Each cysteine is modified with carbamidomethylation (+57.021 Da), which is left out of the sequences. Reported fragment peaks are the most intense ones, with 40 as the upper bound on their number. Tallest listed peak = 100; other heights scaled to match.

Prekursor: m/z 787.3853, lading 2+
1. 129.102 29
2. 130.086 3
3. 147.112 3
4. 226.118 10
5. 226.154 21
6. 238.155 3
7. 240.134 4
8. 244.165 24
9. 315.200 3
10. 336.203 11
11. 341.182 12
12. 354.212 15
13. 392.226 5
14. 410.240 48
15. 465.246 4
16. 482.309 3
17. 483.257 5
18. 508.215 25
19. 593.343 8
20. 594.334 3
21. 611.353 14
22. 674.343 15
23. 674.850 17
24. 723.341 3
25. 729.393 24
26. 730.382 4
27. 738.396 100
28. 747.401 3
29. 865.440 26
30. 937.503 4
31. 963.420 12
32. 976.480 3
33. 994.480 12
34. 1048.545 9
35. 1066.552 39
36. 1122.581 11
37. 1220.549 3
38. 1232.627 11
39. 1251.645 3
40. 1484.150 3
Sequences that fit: {"KPQKEPTAGEPS(+79.97)PK": 0.99}
Modifications: phosphorylation on S12
Molecular formula: C65H109N18O25P
Theoretical neutral mass: 1572.7549 Da
Mass error: +0.7 ppm
Matched intensity: 87%
Bonds covered: 9 of 13
Stretches of unproven order: P6-G9, P11-S12
Peak identities: y1 (147.112), y2 (244.165), y4 (508.215), y9 (963.420), y11 (1220.549), y13++ (723.341), b2 (226.154), b3 (354.212), b4 (482.309), b5 (611.353), b9 (937.503), b10 (1066.552), y1-H2O (129.102), y1-NH3 (130.086), y4-H3PO4 (410.240), y9-H3PO4 (865.440), y10-H3PO4 (994.480), y11-H3PO4 (1122.581), y13-H3PO4++ (674.343), b3-H2O (336.203), b5-H2O (593.343), b5-NH3 (594.334), b10-H2O (1048.545), b12-H3PO4 (1232.627), prec-H3PO4++ (738.396), internal-PQ (226.118), internal-PQKE (483.257), y13-H3PO4++ M+1 (674.850)

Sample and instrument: Sample from Xenopus tropicalis. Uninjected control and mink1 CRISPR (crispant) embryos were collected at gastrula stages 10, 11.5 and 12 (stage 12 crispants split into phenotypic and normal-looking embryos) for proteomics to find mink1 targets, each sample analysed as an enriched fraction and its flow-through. Conditions of this sample: material: whole embryo lysate, soluble fraction; genotype: mink1 crispant; treatment: Cas9 with mink1 sgRNA injection; time: stage 11.5. The instrument in this experiment was LTQ Orbitrap Elite.